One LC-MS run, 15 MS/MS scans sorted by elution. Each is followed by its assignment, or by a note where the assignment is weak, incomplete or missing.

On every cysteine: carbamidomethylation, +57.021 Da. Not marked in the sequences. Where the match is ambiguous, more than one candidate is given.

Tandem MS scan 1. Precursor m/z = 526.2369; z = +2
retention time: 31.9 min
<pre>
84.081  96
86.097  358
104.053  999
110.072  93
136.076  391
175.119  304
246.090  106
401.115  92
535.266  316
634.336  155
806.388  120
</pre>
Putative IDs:
1. MNGDVSAAMR (confidence 90%)
Formula: C40H70N14O15S2
Monoisotopic mass: 1050.4586 Da
Error: +0.6 ppm
Share of listed intensity explained: 69%
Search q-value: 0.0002
Order taken from the database: M1-N2, G3-D4, S6-M9
Peaks accounted for:
175.119: y1
535.266: y5
634.336: y6
806.388: y8
246.090: b2
401.115: b4-NH3
104.053: immonium M

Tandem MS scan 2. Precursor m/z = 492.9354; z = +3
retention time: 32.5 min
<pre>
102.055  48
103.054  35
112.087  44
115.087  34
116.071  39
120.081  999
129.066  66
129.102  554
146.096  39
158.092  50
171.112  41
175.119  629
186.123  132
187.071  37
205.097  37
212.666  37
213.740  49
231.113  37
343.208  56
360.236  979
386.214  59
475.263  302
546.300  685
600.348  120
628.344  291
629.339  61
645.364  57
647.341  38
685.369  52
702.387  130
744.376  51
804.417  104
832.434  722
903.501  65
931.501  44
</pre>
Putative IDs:
1. AGTRLEFGVADGKR (confidence 99%)
Formula: C63H105N21O20
Monoisotopic mass: 1475.7845 Da
Error: -0.1 ppm
Share of listed intensity explained: 84%
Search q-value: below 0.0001
Order taken from the database: A1-G2, T3-R4, L5-E6, G12-K13
Peaks accounted for:
175.119: y1
360.236: y3
475.263: y4
546.300: y5
645.364: y6
702.387: y7
129.066: b2
386.214: b4
628.344: b6
832.434: b8
931.501: b9
158.092: y1-NH3
343.208: y3-NH3
685.369: y7-NH3
600.348: a6
903.501: a9
171.112: int. VA
186.123: int. GK
187.071: int. AD
205.097: int. FG
102.055: immonium E
112.087: immonium R-NH3
120.081: immonium F

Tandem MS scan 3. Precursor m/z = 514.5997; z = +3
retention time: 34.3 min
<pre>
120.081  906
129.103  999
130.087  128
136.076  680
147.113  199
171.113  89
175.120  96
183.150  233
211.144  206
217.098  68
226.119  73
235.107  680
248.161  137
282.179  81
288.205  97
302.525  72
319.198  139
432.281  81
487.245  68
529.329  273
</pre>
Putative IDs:
1. DFDKSEKYPLATK (confidence 90%)
Formula: C70H108N16O23
Monoisotopic mass: 1540.7773 Da
Error: -0.0 ppm
Share of listed intensity explained: 89%
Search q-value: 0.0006
Order taken from the database: D1-Y8
Peaks accounted for:
147.113: y1
248.161: y2
319.198: y3
432.281: y4
529.329: y5
129.103: y1-H2O
130.087: y1-NH3
235.107: a2
183.150: int. PL-CO
211.144: int. PL
282.179: int. PLA
120.081: immonium F
136.076: immonium Y

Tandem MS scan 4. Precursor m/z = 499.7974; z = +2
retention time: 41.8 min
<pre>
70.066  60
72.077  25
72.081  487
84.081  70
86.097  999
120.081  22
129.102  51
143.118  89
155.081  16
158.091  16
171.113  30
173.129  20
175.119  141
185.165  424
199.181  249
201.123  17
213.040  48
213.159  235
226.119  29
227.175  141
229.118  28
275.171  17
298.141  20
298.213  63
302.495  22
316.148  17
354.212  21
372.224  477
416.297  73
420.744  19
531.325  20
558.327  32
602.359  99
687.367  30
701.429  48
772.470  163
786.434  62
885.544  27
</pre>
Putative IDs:
1. VLVESVPGAK (confidence 99%)
Formula: C45H79N11O14
Monoisotopic mass: 997.5808 Da
Error: -0.5 ppm
Share of listed intensity explained: 70%
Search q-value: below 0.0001
Order taken from the database: V1-L2, S5-V6, G8-K10
Peaks accounted for:
275.171: y3
372.224: y4
558.327: y6
687.367: y7
786.434: y8
213.159: b2
129.102: y1-H2O
201.123: y2-NH3
354.212: y4-H2O
185.165: a2
155.081: int. PG
226.119: int. PGA
229.118: int. VE
298.141: int. VES-H2O
316.148: int. VES
70.066: immonium P
72.081: immonium V
84.081: immonium K-NH3
86.097: immonium L/I
Apparently also in the isolation window: ILAVADKLR/2 at m/z 499.82, with y1 175.119, b2 227.175, b3 298.213, y3 416.297, y4 531.325, y5 602.359, y6 701.429, y7 772.470

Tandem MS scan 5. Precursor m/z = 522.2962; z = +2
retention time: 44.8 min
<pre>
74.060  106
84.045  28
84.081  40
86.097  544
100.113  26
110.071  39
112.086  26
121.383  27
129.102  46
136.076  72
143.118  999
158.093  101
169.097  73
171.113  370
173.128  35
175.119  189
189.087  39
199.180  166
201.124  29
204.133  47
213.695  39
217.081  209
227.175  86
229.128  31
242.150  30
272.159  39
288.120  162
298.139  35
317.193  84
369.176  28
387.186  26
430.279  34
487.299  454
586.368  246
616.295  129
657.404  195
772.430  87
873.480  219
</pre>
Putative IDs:
1. AVTDAVGIAAR (confidence 99%)
Formula: C44H78N14O15
Monoisotopic mass: 1042.5771 Da
Error: +0.7 ppm
Share of listed intensity explained: 83%
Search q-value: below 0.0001
Order taken from the database: A1-V2
Peaks accounted for:
175.119: y1
317.193: y3
430.279: y4
487.299: y5
586.368: y6
657.404: y7
772.430: y8
873.480: y9
171.113: b2
272.159: b3
387.186: b4
158.093: y1-NH3
229.128: y2-NH3
369.176: b4-H2O
143.118: a2
173.128: int. VT-CO
189.087: int. TD-CO
201.124: int. VT
217.081: int. TD
242.150: int. GIA
288.120: int. TDA
74.060: immonium T
86.097: immonium L/I
112.086: immonium R-NH3

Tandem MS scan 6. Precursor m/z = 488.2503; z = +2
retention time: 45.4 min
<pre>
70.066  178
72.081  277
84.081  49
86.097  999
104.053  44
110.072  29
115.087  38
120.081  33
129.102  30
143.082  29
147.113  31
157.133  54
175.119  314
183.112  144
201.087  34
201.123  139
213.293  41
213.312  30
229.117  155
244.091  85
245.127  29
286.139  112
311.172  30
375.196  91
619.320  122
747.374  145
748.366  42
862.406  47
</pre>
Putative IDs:
1. LDGAMLAER (confidence 99%)
Formula: C40H70N12O14S
Monoisotopic mass: 974.4855 Da
Error: +0.5 ppm
Share of listed intensity explained: 68%
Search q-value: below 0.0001
Order taken from the database: M5-L6, A7-E8
Peaks accounted for:
175.119: y1
375.196: y3
619.320: y5
747.374: y7
862.406: y8
229.117: b2
286.139: b3
201.123: a2
201.087: int. AE
244.091: int. DGA
86.097: immonium L/I
104.053: immonium M

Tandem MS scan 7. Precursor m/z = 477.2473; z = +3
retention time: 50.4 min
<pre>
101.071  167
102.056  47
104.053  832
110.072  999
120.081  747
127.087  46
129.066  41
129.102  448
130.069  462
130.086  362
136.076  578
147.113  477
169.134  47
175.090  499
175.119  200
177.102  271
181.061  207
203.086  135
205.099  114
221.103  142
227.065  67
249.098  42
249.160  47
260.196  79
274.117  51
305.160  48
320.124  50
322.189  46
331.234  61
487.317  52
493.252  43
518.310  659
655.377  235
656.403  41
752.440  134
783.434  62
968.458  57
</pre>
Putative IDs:
1. MAGFDGVHQGVAIK (confidence 70%)
2. MAGFDGVHQGVALK (confidence 20%)
The I/L forms fit the peaks equally well.
Peaks accounted for (best match):
147.113: y1
260.196: y2
331.234: y3
752.440: y7
203.086: b2
129.102: y1-H2O
130.086: y1-NH3
175.090: a2
129.066: int. AG
177.102: int. GF-CO
205.099: int. GF
320.124: int. GFD
101.071: immonium Q
104.053: immonium M
110.072: immonium H
120.081: immonium F

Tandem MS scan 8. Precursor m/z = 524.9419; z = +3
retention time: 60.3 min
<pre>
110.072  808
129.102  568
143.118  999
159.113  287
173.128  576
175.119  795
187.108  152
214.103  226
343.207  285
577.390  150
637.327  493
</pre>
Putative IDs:
1. VSLDRLHDYLGER (confidence 90%)
Formula: C68H109N21O22
Monoisotopic mass: 1571.8056 Da
Error: -1.1 ppm
Share of listed intensity explained: 47%
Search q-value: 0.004
Order taken from the database: V1-S2, L3-D8, Y9-E12
Peaks accounted for:
175.119: y1
637.327: y5
187.108: b2
159.113: a2
110.072: immonium H

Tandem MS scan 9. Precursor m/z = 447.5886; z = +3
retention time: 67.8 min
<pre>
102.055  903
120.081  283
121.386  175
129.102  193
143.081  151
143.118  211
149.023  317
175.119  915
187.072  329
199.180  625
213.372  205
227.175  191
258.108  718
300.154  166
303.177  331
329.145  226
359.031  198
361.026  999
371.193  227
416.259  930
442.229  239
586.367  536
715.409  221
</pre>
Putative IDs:
1. IIADAAAEGLIQR (confidence 90%)
Formula: C58H101N17O19
Monoisotopic mass: 1339.7460 Da
Error: -1.5 ppm
Share of listed intensity explained: 70%
Order taken from the database: A3-A7, G9-L10
Peaks accounted for:
175.119: y1
303.177: y2
416.259: y3
586.367: y5
715.409: y6
227.175: b2
199.180: a2
143.081: int. AA
187.072: int. AD
258.108: int. ADA
300.154: int. IAD
329.145: int. ADAA
371.193: int. IADA
102.055: immonium E

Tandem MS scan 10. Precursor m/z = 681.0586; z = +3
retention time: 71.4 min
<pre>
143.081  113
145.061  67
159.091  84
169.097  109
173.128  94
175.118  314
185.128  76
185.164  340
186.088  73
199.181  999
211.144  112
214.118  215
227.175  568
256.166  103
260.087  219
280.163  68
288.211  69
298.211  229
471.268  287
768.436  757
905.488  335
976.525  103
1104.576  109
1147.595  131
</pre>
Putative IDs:
1. LLAAASPLSIQAHPSIPQAR (confidence 90%)
Formula: C91H153N27O26
Monoisotopic mass: 2040.1480 Da
Error: +2.9 ppm
Share of listed intensity explained: 78%
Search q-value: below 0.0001
Order taken from the database: A4-I10, P14-I16, P17-A19
Peaks accounted for:
175.118: y1
471.268: y4
768.436: y7
905.488: y8
976.525: y9
1104.576: y10
227.175: b2
298.211: b3
199.181: a2
143.081: int. AA
185.128: int. LA
211.144: int. PL
214.118: int. AAA
256.166: int. LAA

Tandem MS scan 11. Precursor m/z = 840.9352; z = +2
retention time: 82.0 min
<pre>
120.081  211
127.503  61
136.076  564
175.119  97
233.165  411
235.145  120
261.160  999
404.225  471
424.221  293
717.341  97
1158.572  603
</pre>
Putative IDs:
1. LFYVPGSSLPTDGATR (confidence 90%)
Formula: C76H117N19O24
Monoisotopic mass: 1679.8519 Da
Error: +2.4 ppm
Share of listed intensity explained: 93%
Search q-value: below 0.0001
Order taken from the database: L1-F2, P5-D12, G13-T15
Peaks accounted for:
175.119: y1
404.225: y4
1158.572: y12
261.160: b2
424.221: b3
233.165: a2
120.081: immonium F
136.076: immonium Y

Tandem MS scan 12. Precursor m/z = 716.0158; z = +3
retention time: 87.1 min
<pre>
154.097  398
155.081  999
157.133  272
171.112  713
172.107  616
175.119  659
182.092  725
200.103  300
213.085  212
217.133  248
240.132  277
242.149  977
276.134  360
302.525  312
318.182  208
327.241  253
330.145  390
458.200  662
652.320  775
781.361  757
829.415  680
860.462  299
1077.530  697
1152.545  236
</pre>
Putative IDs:
1. QAFAGLFSTADQKEGMAAFR (confidence 90%)
Formula: C95H144N26O29S
Monoisotopic mass: 2145.0313 Da
Error: -2.7 ppm
Share of listed intensity explained: 61%
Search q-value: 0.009
Order taken from the database: Q1-A2, F3-A10, D11-K13, G15-F19
Peaks accounted for:
175.119: y1
652.320: y6
781.361: y7
1152.545: y10
200.103: b2
182.092: b2-H2O
330.145: b3-NH3
458.200: b5-NH3
172.107: a2
171.112: int. GL
242.149: int. AGL
276.134: int. FAG
318.182: int. GLF

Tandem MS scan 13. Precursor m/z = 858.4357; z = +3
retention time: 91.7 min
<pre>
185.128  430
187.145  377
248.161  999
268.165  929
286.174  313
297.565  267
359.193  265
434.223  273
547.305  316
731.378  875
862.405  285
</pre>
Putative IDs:
1. ALTVTLEEPRPFEIDGEEIGETK (confidence 90%)
Formula: C113H181N27O41
Monoisotopic mass: 2572.2908 Da
Error: -2.2 ppm
Share of listed intensity explained: 72%
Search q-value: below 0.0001
Order taken from the database: A1-L2, V4-D15, G16-E18, G20-E21, T22-K23
Peaks accounted for:
248.161: y2
434.223: y4
547.305: y5
862.405: y8
185.128: b2
286.174: b3
359.193: y3-H2O
268.165: b3-H2O

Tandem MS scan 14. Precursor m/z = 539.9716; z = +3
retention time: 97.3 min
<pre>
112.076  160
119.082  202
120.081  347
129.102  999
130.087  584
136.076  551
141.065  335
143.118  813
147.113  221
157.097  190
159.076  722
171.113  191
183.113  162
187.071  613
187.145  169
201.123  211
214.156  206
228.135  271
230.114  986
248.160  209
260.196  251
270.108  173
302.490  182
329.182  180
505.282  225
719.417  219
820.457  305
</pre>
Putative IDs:
1. GETQILGVTTLNMLK (confidence 90%)
Formula: C70H124N18O23S
Monoisotopic mass: 1616.8807 Da
Error: +7.5 ppm
Share of listed intensity explained: 46%
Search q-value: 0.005
Order taken from the database: G1-E2, T3-V8, T10-L11, N12-M13
Peaks accounted for:
147.113: y1
260.196: y2
505.282: y4
719.417: y6
820.457: y7
187.071: b2
129.102: y1-H2O
130.087: y1-NH3
270.108: b3-H2O
159.076: a2
329.182: int. TLN

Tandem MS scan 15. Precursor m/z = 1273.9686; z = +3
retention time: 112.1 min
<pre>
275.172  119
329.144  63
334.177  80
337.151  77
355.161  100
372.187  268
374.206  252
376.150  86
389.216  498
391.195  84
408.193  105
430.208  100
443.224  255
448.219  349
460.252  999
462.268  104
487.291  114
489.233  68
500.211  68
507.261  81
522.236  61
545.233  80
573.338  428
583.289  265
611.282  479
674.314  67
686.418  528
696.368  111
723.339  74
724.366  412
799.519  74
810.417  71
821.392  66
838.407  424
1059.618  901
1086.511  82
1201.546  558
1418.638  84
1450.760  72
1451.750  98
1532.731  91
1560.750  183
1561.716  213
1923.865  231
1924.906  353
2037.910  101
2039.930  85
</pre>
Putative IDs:
1. FDKGYINPYFVTDPERQEAVFEDPYILIANQK (confidence 45%)
2. FDKGYLNPYFVTDPERQEAVFEDPYILIANQK (confidence 45%)
The I/L forms fit the peaks equally well.
Peaks accounted for (best match):
275.172: y2
389.216: y3
460.252: y4
573.338: y5
686.418: y6
1059.618: y9
1450.760: y12
391.195: b3
448.219: b4
611.282: b5
724.366: b6
838.407: b7
1560.750: b13
372.187: y3-NH3
443.224: y4-NH3
430.208: b4-H2O
821.392: b7-NH3
1924.906: b16-H2O
583.289: a5
696.368: a6
810.417: a7
329.144: int. QEA
334.177: int. GYI
374.206: int. PYI
376.150: int. DPY
408.193: int. PYF
462.268: int. KGYI
487.291: int. PYIL
489.233: int. DPYI
507.261: int. PYFV
522.236: int. NPYF
723.339: int. PYFVTD

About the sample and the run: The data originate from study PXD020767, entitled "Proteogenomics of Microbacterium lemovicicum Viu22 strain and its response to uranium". The sample derives from Microbacterium sp. LEw-1055. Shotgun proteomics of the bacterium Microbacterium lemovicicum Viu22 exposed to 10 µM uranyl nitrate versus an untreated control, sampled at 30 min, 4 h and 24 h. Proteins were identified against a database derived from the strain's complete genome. Experimental condition: strain: Viu22. The sample was digested using trypsin. MS instrument: Q Exactive HF.